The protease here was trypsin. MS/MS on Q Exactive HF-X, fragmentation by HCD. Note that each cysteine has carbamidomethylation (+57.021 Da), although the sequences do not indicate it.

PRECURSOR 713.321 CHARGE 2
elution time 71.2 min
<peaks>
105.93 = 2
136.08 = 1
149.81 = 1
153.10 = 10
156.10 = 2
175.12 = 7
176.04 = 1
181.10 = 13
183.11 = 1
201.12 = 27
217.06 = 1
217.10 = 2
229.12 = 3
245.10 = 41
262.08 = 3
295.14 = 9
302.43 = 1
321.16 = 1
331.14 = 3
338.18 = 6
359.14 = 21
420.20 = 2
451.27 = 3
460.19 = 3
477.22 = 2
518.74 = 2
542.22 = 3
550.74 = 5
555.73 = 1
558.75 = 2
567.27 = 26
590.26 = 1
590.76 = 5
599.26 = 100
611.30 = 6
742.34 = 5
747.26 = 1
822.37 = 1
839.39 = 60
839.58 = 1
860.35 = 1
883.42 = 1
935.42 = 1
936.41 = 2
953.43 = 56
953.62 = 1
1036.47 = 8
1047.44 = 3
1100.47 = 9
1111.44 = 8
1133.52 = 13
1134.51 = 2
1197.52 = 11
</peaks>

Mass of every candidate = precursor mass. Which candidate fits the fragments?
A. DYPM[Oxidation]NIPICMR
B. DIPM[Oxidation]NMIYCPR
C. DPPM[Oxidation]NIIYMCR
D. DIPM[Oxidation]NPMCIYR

It's D: DIPM[Oxidation]NPMCIYR. The counts of b and y ions that match are 1 for A, 10 for B, 3 for C and 14 for D.

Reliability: secure
Explained peaks:
175.12,y1
338.18,y2
451.27,y3
611.30,y4
742.34,y5
839.39,y6
420.20,y6++
953.43,y7
477.22,y7++
1100.47,y8
550.74,y8++
1197.52,y9
599.26,y9++
229.12,b2
321.16,y2-NH3
936.41,y7-NH3
1036.47,y8-CH4SO
518.74,y8-CH4SO++
542.22,y8-NH3++
1133.52,y9-CH4SO
567.27,y9-CH4SO++
590.76,y9-NH3++
201.12,a2
217.10,internal PM[Oxidation]-CO
245.10,internal PM[Oxidation]
262.08,internal M[Oxidation]N
359.14,internal PM[Oxidation]N
747.26,internal PM[Oxidation]NPMC
136.08,imm Y